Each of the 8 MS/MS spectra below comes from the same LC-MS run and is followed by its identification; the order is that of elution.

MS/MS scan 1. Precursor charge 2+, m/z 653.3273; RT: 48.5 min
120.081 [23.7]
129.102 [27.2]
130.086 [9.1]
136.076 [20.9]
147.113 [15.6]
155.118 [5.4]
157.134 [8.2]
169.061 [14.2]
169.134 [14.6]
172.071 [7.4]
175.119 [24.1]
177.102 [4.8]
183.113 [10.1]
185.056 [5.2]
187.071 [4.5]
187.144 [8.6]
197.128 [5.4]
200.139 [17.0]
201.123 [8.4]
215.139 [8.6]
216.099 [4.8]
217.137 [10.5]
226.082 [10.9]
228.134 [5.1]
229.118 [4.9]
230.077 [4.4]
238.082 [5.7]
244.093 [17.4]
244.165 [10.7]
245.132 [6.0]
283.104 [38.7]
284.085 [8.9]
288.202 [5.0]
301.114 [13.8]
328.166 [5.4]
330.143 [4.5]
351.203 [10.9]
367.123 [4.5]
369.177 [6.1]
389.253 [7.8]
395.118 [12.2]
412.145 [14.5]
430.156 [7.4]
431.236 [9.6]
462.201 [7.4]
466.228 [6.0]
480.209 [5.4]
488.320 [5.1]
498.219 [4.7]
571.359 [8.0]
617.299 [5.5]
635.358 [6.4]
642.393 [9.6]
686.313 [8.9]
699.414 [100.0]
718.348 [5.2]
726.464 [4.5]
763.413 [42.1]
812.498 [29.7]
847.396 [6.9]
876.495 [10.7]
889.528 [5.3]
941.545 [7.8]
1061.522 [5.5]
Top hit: EGNEIGAM[+15.9949]VTLR
Certainty: almost certain
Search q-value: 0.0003
Protein's organism: Treponema denticola
Peak labels: 169.061: b2-H2O | 175.119: y1 | 187.071: b2 | 283.104: b3-H2O | 284.085: b3-NH3 | 288.202: y2 | 301.114: b3 | 389.253: y3 | 412.145: b4-H2O | 430.156: b4 | 488.320: y4 | 571.359: y5-CH4SO | 635.358: y5 | 642.393: y6-CH4SO | 699.414: y7-CH4SO | 763.413: y7 | 812.498: y8-CH4SO | 876.495: y8 | 941.545: y9-CH4SO

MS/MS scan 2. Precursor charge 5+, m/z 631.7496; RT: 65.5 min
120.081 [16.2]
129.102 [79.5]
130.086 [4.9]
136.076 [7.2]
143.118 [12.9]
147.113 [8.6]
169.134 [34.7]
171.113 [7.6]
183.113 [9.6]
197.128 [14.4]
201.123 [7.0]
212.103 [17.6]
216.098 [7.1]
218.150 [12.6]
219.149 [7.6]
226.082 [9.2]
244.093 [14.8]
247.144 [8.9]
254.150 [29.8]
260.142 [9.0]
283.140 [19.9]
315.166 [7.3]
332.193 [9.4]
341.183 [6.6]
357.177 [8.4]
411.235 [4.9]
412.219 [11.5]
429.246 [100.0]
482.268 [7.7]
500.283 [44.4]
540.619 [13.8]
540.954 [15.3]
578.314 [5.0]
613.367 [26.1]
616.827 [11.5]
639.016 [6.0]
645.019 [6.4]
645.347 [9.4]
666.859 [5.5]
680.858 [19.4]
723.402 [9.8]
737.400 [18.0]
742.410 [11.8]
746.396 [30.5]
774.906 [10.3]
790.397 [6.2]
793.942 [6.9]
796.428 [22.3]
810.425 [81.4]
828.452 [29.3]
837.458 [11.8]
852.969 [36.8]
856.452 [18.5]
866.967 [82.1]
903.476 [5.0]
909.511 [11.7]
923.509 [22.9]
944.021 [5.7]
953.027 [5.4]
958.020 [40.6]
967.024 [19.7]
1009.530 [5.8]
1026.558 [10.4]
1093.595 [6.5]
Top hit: MKPSRPGQRPQIDGAILSPVGLNELAPNAK
Certainty: almost certain
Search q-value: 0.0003
Protein's organism: Treponema denticola
Peak labels: 129.102: y1-H2O | 130.086: y1-NH3 | 143.118: int(GL-CO) | 147.113: y1 | 169.134: int(PV-CO) | 171.113: int(GL) | 197.128: int(PV) | 201.123: y2-NH3 | 212.103: int(PN) | 216.098: int(NE-CO) | 218.150: y2 | 226.082: int(NE-H2O) | 244.093: int(NE) | 254.150: int(PVG) | 260.142: b2 | 283.140: int(PGQ) | 315.166: y3-NH3 | 332.193: y3 | 341.183: int(SPVG) | 357.177: int(QID) | 411.235: y4-H2O | 412.219: y4-NH3 | 429.246: y4 | 500.283: y5 | 540.619: b15+++ | 540.954: b15+++ 13C | 578.314: b16+++ | 613.367: y6 | 645.019: b18+++ | 742.410: y7 | 746.396: b13++ | 774.906: b14++ | 810.425: b15++ | 856.452: y8 | 866.967: b16++ | 923.509: b17++ | 958.020: b18-H2O++ | 967.024: b18++ | 1009.530: y10-NH3 | 1026.558: y10 | 1093.595: b21++

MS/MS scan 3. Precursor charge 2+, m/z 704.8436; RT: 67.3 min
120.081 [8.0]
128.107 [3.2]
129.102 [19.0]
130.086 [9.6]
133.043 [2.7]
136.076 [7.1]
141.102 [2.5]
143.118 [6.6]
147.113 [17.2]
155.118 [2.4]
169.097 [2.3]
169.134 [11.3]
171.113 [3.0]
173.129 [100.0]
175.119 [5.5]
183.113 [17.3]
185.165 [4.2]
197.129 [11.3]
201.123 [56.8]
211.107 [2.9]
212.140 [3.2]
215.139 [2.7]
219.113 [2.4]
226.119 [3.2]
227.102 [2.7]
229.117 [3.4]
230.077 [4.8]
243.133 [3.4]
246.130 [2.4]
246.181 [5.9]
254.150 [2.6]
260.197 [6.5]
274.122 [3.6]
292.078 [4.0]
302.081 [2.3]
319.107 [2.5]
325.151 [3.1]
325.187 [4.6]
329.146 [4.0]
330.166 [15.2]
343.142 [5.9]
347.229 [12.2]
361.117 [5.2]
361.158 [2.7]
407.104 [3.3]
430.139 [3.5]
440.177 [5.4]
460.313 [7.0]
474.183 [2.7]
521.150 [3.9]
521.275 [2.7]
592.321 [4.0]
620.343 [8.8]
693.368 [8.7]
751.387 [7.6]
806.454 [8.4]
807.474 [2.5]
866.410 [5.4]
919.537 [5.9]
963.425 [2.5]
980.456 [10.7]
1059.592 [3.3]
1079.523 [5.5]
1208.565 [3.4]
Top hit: SLEVNDMC[+57.0215]LSIK
Certainty: almost certain
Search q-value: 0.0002
Protein's organism: Treponema denticola
Peak labels: 129.102: y1-H2O | 130.086: y1-NH3 | 133.043: immonium C(cam) | 147.113: y1 | 173.129: a2 | 183.113: b2-H2O | 201.123: b2 | 211.107: int(EV-H2O) | 215.139: int(LE-CO) | 229.117: int(EV) | 230.077: int(ND) | 243.133: int(LE) | 260.197: y2 | 274.122: int(C[+57.0215]L) | 292.078: int(MC[+57.0215]) | 329.146: int(VND) | 330.166: b3 | 347.229: y3 | 361.117: int(NDM) | 407.104: int(DMC[+57.0215]) | 460.313: y4 | 521.150: int(NDMC[+57.0215]) | 620.343: y5 | 751.387: y6 | 866.410: y7 | 963.425: y8-NH3 | 980.456: y8 | 1079.523: y9 | 1208.565: y10

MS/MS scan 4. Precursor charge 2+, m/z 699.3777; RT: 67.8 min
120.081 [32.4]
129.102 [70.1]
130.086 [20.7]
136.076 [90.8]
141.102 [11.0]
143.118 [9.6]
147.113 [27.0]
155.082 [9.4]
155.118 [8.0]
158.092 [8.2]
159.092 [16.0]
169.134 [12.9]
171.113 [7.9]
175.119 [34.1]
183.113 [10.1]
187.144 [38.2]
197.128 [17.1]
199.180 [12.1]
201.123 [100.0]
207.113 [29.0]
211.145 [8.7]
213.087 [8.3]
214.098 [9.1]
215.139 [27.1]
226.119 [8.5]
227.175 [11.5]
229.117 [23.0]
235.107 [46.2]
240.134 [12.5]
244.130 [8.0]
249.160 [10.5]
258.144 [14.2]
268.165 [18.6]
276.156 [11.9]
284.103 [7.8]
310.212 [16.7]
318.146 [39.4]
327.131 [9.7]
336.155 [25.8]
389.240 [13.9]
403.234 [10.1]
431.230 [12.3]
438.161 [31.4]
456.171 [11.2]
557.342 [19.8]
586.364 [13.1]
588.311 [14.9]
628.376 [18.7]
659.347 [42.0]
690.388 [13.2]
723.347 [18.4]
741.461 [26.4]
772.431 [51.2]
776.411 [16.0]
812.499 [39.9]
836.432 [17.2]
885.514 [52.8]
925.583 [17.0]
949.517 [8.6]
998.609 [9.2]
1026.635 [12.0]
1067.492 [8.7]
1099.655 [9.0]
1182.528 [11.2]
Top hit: YATILLAQTTM[+15.9949]R
Certainty: almost certain
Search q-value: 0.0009
Protein's organism: Treponema denticola
Peak labels: 136.076: immonium Y | 158.092: y1-NH3 | 175.119: y1 | 207.113: a2 | 235.107: b2 | 318.146: b3-H2O | 336.155: b3 | 431.230: b4-H2O | 588.311: y5-CH4SO | 659.347: y6-CH4SO | 723.347: y6 | 772.431: y7-CH4SO | 836.432: y7 | 885.514: y8-CH4SO | 949.517: y8 | 1099.655: y10-CH4SO

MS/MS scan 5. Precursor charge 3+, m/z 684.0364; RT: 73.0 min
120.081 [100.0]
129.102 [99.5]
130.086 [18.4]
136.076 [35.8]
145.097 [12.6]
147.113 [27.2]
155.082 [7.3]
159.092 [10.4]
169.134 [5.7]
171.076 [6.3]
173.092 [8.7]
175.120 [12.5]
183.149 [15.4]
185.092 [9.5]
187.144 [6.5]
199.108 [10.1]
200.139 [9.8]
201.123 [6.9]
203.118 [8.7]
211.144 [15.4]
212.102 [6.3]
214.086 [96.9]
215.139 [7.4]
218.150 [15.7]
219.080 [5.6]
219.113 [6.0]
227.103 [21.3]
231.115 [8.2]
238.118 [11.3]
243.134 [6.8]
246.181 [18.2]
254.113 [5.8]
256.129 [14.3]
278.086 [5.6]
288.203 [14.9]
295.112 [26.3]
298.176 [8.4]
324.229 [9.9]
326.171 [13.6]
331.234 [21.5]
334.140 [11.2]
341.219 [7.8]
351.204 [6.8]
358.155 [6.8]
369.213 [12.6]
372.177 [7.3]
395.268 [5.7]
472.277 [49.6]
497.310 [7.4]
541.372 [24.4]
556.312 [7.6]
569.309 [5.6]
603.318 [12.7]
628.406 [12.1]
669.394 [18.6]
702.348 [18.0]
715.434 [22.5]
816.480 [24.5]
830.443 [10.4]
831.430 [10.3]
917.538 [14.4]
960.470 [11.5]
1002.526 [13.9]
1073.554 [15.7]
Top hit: TAKPGTIFADMTTSSPILAK
Certainty: almost certain
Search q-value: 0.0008
Protein's organism: Treponema denticola
Peak labels: 120.081: immonium F | 129.102: y1-H2O | 130.086: y1-NH3 | 145.097: a2 | 147.113: y1 | 155.082: b2-H2O | 173.092: b2 | 200.139: y2-H2O | 201.123: y2-NH3 | 218.150: y2 | 238.118: int(PGT-H2O) | 256.129: int(PGT) | 298.176: int(SPI) | 324.229: int(PIL) | 331.234: y3 | 334.140: int(FAD) | 369.213: int(PGTI) | 395.268: int(PILA) | 541.372: y5 | 556.312: b6 | 628.406: y6 | 669.394: b7 | 715.434: y7 | 816.480: y8 | 917.538: y9 | 1002.526: b10
Looks chimeric with: FM[+15.9949]IEEVMPEVK (2+), giving 246.181: y2 | 295.112: b2 | 472.277: y4 | 603.318: y5 | 831.430: y7 | 960.470: y8 | 1073.554: y9

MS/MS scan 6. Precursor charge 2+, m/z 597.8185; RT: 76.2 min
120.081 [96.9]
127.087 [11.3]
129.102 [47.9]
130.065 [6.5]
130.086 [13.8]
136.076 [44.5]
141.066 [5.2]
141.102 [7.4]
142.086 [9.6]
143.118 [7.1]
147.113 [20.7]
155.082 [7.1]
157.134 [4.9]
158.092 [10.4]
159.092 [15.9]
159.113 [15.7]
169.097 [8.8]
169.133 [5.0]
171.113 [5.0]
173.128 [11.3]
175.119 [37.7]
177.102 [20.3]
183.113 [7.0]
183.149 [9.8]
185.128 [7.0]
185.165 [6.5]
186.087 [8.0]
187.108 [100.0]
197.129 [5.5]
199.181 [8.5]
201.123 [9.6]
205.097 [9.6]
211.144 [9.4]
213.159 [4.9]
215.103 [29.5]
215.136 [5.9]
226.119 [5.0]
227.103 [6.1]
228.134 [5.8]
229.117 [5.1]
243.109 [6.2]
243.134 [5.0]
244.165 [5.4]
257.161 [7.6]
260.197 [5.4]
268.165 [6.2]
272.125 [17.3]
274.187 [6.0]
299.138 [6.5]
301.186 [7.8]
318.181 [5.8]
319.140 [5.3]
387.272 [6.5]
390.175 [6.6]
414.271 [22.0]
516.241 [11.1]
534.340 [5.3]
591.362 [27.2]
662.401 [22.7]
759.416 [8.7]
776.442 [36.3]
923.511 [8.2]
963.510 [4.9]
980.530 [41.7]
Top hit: DVGFNAGFLVR
Certainty: almost certain
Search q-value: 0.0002
Protein's organism: Treponema denticola
Peak labels: 120.081: immonium F | 158.092: y1-NH3 | 175.119: y1 | 177.102: int(GF-CO) | 185.165: int(LV-CO) | 186.087: int(NA) | 187.108: a2 | 205.097: int(GF) | 213.159: int(LV) | 215.103: b2 | 243.109: int(NAG) | 257.161: y2-NH3 | 272.125: b3 | 274.187: y2 | 318.181: int(GFL) | 319.140: int(GFN) | 387.272: y3 | 390.175: int(GFNA) | 534.340: y4 | 591.362: y5 | 662.401: y6 | 759.416: y7-NH3 | 776.442: y7 | 923.511: y8 | 963.510: y9-NH3 | 980.530: y9

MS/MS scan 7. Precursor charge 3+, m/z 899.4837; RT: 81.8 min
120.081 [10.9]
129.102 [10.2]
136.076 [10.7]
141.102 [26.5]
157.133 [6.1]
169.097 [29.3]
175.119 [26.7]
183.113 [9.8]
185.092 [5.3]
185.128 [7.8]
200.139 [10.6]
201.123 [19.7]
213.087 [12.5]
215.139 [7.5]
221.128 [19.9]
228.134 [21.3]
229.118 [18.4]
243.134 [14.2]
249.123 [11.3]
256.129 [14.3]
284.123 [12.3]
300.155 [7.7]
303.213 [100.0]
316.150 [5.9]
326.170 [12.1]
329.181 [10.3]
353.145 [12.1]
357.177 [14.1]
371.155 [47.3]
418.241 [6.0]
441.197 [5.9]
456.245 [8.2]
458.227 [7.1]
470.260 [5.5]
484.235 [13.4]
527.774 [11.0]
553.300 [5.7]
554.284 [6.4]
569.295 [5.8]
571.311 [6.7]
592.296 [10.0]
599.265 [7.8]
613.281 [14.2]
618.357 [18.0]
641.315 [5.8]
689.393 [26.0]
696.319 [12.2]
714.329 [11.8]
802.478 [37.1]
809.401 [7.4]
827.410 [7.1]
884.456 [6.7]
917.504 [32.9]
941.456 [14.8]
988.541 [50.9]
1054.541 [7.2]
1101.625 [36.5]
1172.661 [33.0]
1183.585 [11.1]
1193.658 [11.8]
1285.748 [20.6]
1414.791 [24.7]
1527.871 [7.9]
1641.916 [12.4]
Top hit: IDPASDIETINIELALADLASLDKR
Certainty: almost certain
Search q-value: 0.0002
Protein's organism: Treponema denticola
Peak labels: 141.102: int(PA-CO) | 157.133: int(LA-CO) | 169.097: int(PA) | 175.119: y1 | 185.092: int(DP-CO) | 185.128: int(LA) | 200.139: int(IN-CO) | 201.123: a2 | 213.087: int(DP) | 215.139: int(TI) | 228.134: int(IN) | 229.118: b2 | 243.134: int(IE) | 256.129: int(PAS) | 284.123: int(DPA) | 300.155: int(LAD) | 303.213: y2 | 316.150: int(SDI) | 326.170: b3 | 329.181: int(TIN) | 357.177: int(NIE) | 371.155: int(DPAS) | 418.241: y3 | 456.245: a5 | 458.227: int(ETIN) | 470.260: int(INIE) | 484.235: b5 | 599.265: b6 | 613.281: int(PASDIE) | 618.357: y5 | 689.393: y6 | 802.478: y7 | 917.504: y8 | 988.541: y9 | 1101.625: y10 | 1172.661: y11 | 1285.748: y12 | 1414.791: y13 | 1527.871: y14 | 1641.916: y15

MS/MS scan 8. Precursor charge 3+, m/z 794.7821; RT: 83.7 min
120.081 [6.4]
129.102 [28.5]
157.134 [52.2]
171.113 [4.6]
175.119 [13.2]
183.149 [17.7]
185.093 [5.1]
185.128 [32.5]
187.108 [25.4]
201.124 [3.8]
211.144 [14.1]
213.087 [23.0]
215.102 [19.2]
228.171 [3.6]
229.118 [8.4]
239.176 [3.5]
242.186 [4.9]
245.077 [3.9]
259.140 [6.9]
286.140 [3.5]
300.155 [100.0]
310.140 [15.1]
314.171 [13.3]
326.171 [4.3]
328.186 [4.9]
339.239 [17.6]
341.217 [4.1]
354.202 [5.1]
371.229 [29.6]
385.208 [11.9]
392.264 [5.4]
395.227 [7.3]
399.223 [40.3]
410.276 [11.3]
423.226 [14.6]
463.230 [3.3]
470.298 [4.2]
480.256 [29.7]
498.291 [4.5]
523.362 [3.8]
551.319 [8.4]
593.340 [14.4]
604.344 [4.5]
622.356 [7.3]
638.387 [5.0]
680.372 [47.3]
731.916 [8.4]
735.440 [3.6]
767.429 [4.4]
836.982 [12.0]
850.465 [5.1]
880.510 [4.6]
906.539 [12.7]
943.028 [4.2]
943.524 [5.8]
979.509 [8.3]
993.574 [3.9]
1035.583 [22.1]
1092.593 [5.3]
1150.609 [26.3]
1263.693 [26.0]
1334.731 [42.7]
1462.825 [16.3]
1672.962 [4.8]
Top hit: AIDVVPDPLKALDELISLGFTR
Certainty: almost certain
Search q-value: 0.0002
Protein's organism: Treponema denticola
Peak labels: 120.081: immonium F | 157.134: a2 | 171.113: int(LG) | 175.119: y1 | 183.149: int(PL-CO) | 185.093: int(PD-CO) | 185.128: b2 | 187.108: int(DV-CO) | 201.124: int(IS) | 211.144: int(PL) | 213.087: int(PD) | 215.102: int(DV) | 229.118: int(ID) | 242.186: int(LK) | 245.077: int(DE) | 259.140: y2-NH3 | 300.155: b3 | 310.140: int(PDP) | 314.171: int(DVV) | 326.171: int(DPL) | 328.186: int(IDV) | 339.239: int(PLK) | 371.229: a4 | 399.223: b4 | 410.276: int(PLKA) | 423.226: int(PDPL) | 463.230: y4-NH3 | 470.298: a5 | 480.256: y4 | 498.291: b5 | 523.362: int(PLKAL) | 551.319: b11-H2O++ | 593.340: y5 | 622.356: int(PDPLKA) | 638.387: int(PLKALD) | 680.372: y6 | 731.916: y13++ | 836.982: y15++ | 906.539: y8 | 943.028: y17++ | 943.524: b18-NH3++ | 1035.583: y9 | 1150.609: y10 | 1263.693: y11 | 1334.731: y12 | 1462.825: y13 | 1672.962: y15

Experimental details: The sample was prepared from Treponema denticola ATCC 35405. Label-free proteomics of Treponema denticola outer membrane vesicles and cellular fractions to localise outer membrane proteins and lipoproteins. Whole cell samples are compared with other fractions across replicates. Experimental condition: strain: ATCC 35405. Proteolytic enzyme: trypsin. For these measurements the instrument was Q Exactive.